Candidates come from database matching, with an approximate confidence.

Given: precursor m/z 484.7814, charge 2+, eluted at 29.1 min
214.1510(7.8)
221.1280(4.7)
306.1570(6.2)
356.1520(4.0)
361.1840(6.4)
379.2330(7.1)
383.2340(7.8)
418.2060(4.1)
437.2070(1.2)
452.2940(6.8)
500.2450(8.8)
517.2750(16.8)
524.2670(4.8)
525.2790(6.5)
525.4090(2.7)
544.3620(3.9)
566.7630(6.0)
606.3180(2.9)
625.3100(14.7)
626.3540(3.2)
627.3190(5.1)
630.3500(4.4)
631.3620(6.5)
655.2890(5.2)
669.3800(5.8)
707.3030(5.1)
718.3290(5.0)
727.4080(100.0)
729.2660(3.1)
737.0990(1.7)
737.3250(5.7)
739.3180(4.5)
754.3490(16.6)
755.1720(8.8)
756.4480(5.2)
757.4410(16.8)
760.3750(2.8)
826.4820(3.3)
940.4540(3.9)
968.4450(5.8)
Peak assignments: {"727.4080": "y(7)", "517.2750": "y(5)", "500.2450": "y(5)-NH3", "361.1840": "y(3)", "418.2060": "y(4)", "826.4820": "y(8)"}
Call: AAVPLVGDAR
Match probability: 0.99
Modified residues: none; Monoisotopic mass: 967.5451 Da; Share of listed intensity explained: 41%; Cleavages seen: 5 of 9; Order not fixed by the main ion series: P4-L5, D8-R10

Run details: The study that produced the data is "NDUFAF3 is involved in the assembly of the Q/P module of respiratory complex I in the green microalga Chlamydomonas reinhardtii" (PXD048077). Material from Chlamydomonas reinhardtii was analysed. Conditions of this sample: material: purified mitochondria; extract: immunoprecipitation eluate. Enzymatic digestion was performed using trypsin. Instrument of acquisition: Q Exactive.